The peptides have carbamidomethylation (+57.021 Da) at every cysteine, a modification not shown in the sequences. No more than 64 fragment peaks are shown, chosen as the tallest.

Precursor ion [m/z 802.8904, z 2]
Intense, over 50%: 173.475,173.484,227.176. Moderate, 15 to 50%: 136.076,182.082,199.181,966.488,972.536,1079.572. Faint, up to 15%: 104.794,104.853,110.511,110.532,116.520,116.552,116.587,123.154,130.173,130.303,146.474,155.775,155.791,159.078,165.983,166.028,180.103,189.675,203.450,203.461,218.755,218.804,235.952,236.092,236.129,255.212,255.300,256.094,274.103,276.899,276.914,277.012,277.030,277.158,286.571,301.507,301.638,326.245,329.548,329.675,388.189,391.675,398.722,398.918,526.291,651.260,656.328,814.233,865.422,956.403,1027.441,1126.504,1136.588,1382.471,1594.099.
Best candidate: LLVAGHTCNLGTDAY
ID confidence: probable
Mods: only the fixed ones; Chemical formula: C69H109N19O23S; Theoretical neutral mass: 1603.7664 Da; Precursor mass error: -0.1 ppm; Matched intensity: 30%; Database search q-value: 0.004; Protein's organism: Nitratidesulfovibrio vulgaris; Neutral mass: 1603.766 Da; Order not fixed by the main ion series: A4-N9, T12-A14
Marked peaks:
* 136.076 = Y immonium
* 182.082 = y1
* 199.181 = a2
* 227.176 = b2
* 256.094 = internal GTD-H2O
* 274.103 = internal GTD
* 326.245 = b3
* 966.488 = b9
* 1079.572 = b10
* 1136.588 = b11

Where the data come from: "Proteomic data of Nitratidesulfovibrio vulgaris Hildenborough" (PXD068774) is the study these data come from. The sample was sourced from Nitratidesulfovibrio vulgaris str. Hildenborough. The sample: strain: Hildenborough DSM 644; material: whole cell pellet; treatment: no sulfamethoxazole; dose: 0 µM; medium: hydrogen, acetate, sulfate; time: day 31, late stationary phase; extract: tryptic digest of crude extract. Peptides were generated by digestion with trypsin. Measured on Orbitrap Fusion (HCD).